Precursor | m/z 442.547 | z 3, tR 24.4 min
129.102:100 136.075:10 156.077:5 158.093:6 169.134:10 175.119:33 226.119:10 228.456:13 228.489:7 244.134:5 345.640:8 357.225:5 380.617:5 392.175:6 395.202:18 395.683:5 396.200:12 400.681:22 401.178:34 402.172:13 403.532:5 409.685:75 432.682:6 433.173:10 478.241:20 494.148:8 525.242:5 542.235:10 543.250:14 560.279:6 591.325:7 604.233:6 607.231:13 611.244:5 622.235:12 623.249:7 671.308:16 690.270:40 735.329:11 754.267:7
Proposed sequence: ERQEQLM[Oxidation]GYR
Confidence: confident, 99%
Modifications: oxidation on M7
Molecular formula: C54H88N18O19S
Calculated monoisotopic mass: 1324.6194 Da
Matched intensity: 25%
Bond coverage: 5 of 9
Protein match: E3 SUMO-protein ligase CBX4 (CBX4, O00257)
Protein's organism: Homo sapiens
Peak assignments: 175.119: y1, 395.202: y3, 542.235: y4, 543.250: b4, 671.308: b5, 158.093: y1-NH3, 478.241: y4-CH4SO, 591.325: y5-CH4SO, 396.200: b3-H2O, 525.242: b4-H2O, 136.075: imm Y

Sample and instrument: Species: Homo sapiens. Pull-down of endogenously NeonGreen-tagged DNA polymerase theta (Polθ) from nuclear extracts of HEK-293T knock-in cells to identify its binding partners, compared with the same beads incubated in extracts of untagged parental HEK cells. The study addresses how Polθ repairs DNA double-strand breaks in mitosis and interacts with homologous recombination proteins; three independent experiments were analysed. Recorded for this sample: strain: HEK-293T; material: nuclear extract; extract: mNeonGreen-Trap immunoprecipitation. Cleavage enzyme: trypsin. These are HCD spectra acquired on Orbitrap Exploris 480.